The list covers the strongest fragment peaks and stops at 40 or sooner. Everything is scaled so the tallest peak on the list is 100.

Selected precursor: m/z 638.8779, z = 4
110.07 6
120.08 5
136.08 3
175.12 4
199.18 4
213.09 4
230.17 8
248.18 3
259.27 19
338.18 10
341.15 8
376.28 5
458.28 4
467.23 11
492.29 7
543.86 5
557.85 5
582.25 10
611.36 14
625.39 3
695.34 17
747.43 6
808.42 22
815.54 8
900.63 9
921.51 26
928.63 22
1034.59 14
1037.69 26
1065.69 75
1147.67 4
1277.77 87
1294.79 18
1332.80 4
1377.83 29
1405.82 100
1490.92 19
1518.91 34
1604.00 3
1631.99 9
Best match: (tmt)-IDK(tmt)IHPDQLLLLIDEYR - secure
Elemental formula: C112[13C]8H196N26[15N]2O32; Theoretical neutral mass: 2551.4780 Da; Mass error: +1.8 ppm; Backbone bonds with an ion: 14 of 16; Source protein: GTPase Era (era, P42182); Protein positions: 126-142; Organism: Bacillus subtilis; Residues the ladder does not order: I1-D2, P6-D7
Ions assigned: 110.07: immonium H, 136.08: immonium Y, 175.12: y1, 213.09: internal PD, 230.17: whole tag, 338.18: y2, 341.15: internal PDQ, 458.28: b2, 467.23: y3, 582.25: y4, 695.34: y5, 808.42: y6, 815.54: b3, 900.63: a4, 921.51: y7, 928.63: b4, 1034.59: y8, 1037.69: a5, 1065.69: b5, 1147.67: y9, 1277.77: b7, 1377.83: a8, 1405.82: b8, 1490.92: a9, 1518.91: b9, 1604.00: a10, 1631.99: b10

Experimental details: The origin of the sample is Bacillus subtilis PY79. Experimental condition: strain: PY79; material: mature spores; extract: high pH reversed-phase peptide fraction; fraction: 6. Enzyme: trypsin. Spectra were acquired on Orbitrap Fusion.